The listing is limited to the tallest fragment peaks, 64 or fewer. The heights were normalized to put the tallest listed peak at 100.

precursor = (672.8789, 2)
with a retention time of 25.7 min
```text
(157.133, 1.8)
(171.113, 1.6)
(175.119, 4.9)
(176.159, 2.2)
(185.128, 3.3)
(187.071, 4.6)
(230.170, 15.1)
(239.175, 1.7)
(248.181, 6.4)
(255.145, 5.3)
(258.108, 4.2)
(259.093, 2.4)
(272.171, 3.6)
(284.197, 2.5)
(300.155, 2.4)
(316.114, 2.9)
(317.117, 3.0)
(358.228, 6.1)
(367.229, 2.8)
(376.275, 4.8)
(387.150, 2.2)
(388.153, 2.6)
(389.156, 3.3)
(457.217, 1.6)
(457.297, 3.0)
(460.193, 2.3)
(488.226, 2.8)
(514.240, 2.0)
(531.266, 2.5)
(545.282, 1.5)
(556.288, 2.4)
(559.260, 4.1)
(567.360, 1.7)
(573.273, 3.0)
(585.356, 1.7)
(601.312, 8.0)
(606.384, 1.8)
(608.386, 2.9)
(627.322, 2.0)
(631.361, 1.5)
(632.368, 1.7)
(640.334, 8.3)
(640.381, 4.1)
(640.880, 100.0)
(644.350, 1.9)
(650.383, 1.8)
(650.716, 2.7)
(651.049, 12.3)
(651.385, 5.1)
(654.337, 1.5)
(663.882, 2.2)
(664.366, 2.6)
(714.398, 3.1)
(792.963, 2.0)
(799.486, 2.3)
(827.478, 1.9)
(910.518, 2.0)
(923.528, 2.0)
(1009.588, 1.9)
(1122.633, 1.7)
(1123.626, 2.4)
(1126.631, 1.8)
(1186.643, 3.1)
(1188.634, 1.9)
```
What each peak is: 175.119: y1 +R, 272.171: y2 +P, 631.361: y5 +IM(ox)V, 358.228: b1 +(tmt)-Q, 457.297: b2 +V, 585.356: b3 +Q, 714.398: b4 +E, 827.478: b5 +I, 255.145: y2-NH3, 567.360: y5-CH4SO, 923.528: y8-CH4SO, 910.518: b6-CH4SO, 1009.588: b7-CH4SO, 799.486: a5, 640.880: precursor-CH4SO(2+), 664.366: precursor-NH3(2+), 230.170: cleaved tag
Best candidate: (tmt)-QVQEIM(ox)VPR
How sure: 0.90
Molecular formula: C55[13C]4H102N15[15N]O17S; Precursor error: -0.1 ppm; Intensity explained: 52%; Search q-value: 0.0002; Protein match: HlyC/CorC family transporter (DQK91_20820, A0A6P1ZA33); Residues: 56-64

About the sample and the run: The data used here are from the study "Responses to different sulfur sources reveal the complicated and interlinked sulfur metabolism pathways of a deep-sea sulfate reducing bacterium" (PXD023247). Sample: Oceanidesulfovibrio marinus. Sample details: run type: fraction series; strain: CS1; material: cells. The protease here was trypsin. For these measurements the instrument was Q Exactive Plus and fragmentation was done by HCD.